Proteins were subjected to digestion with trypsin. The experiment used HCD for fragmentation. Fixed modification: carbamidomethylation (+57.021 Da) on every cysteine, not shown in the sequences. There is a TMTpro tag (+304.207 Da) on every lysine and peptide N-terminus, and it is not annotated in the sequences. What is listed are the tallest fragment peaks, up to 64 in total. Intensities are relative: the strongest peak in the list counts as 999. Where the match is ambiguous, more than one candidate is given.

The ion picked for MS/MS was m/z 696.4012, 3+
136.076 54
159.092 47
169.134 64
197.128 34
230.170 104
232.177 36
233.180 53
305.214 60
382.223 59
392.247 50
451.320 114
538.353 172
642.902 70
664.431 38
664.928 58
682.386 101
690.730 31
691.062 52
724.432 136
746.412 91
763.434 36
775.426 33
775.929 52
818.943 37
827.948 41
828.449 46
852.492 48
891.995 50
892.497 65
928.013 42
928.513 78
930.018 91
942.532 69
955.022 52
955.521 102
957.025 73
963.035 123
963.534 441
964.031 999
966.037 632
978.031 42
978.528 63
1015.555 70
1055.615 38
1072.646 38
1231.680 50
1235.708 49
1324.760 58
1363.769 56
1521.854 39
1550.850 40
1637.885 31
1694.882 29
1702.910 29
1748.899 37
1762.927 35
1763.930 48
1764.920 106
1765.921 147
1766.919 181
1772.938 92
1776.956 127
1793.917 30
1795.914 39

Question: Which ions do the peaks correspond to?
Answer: y1 +K 451.320, y2 +S 538.353, y3 +W 724.432, y4 +Q 852.492, y5 +Y 1015.555, y8 +PVI 1324.760, b1 +S 392.247, b4 +SQR 763.434, b4++ 382.223, b7 +PVI 1072.646, b8 +Y 1235.708, b9 +Q 1363.769, b9++ 682.386, b10++ +W 775.426, b11++ +S 818.943, b4-NH3 746.412, b6-NH3 942.532, b7-NH3 1055.615, p-NH3+++ 690.730, Imm-Y 136.076, Imm-W 159.092, tag ion 305.214, p-NH3+++ isotope 691.062, b10++ isotope 775.929

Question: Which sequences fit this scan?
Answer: SSQRPVIYQWSK - 99%

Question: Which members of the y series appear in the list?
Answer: y1, y2, y3, y4, y5 and y8.